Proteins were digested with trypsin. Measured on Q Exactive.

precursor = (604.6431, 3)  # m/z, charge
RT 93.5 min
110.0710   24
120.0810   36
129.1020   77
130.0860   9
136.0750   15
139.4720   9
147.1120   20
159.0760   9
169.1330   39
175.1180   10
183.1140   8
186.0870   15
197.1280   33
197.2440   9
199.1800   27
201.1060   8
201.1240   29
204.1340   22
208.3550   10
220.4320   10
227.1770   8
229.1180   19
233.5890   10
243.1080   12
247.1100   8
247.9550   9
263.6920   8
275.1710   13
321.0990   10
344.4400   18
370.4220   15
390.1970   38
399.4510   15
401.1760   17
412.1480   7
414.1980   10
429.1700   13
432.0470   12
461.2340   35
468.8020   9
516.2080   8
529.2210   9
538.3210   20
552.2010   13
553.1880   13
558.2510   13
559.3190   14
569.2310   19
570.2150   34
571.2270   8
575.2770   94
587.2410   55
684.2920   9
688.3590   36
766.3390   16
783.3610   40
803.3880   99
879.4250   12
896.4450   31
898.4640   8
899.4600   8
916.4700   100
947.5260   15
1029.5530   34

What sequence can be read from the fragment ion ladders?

Neutral precursor mass: 1810.907 Da, from m/z 604.6431 at charge 3+.

y series read C-terminus first; origin at water plus a proton (19.018):
y1 147.1120: +128.0942 = K
y2 204.1340: +57.0220 = G
y3 275.1710: +71.0370 = A
y4 390.1970: +115.0260 = D
y5 461.2340: +71.0370 = A
y6 575.2770: +114.0430 = N
y7 688.3590: +113.0820 = L/I
y8 803.3880: +115.0290 = D
y9 916.4700: +113.0820 = L/I
y10 1029.5530: +113.0830 = L/I
Remaining mass between the last y ion and MH+: 782.36 = a gap, left open

Start at 1.007 (a proton) and follow the b series from the N-terminus:
b2 159.0760: +158.0687 = a gap consistent with A + S, or G + T
b4 401.1760: +242.1000 = a gap consistent with N + Q
b 587.2410: +186.0650 = a gap consistent with W, or A + D, or E + G
b 684.2920: +97.0510 = P
b 783.3610: +99.0690 = V
b 896.4450: +113.0840 = L/I

Combined: {158.0687}{242.1000}{186.0650}PVLLDLNADAGK. These steps give only the mass of each gap. L stands for leucine or isoleucine, which have the same mass.

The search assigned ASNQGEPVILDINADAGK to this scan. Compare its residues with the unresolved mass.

- AS: calculated 158.069, observed 158.0687
- NQ: calculated 242.102, observed 242.1000
- GE: calculated 186.064, observed 186.0650
Calculated mass 1810.906 Da; observed 1810.907 Da.

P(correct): 0.99
Labelled peaks:
* 129.10 = y1-18
* 130.09 = y1-17
* 147.11 = y1
* 159.08 = b2
* 169.13 = PV-28 internal
* 186.09 = QG internal
* 197.13 = PV internal
* 199.18 = IL-28 internal
* 201.12 = LD-28 internal
* 204.13 = y2
* 227.18 = IL internal
* 229.12 = LD internal
* 243.11 = NQ internal
* 275.17 = y3
* 390.20 = y4
* 401.18 = b4
* 414.20 = DINA internal
* 429.17 = NQGE internal
* 461.23 = y5
* 538.32 = PVILD internal
* 558.25 = y6-17
* 569.23 = b6-18
* 570.22 = b6-17
* 575.28 = y6
* 587.24 = b6
* 684.29 = b7
* 688.36 = y7
* 766.34 = b8-17
* 783.36 = b8
* 803.39 = y8
* 879.43 = b9-17
* 896.45 = b9
* 898.46 = y9-18
* 899.46 = y9-18 M+1
* 916.47 = y9
* 1029.55 = y10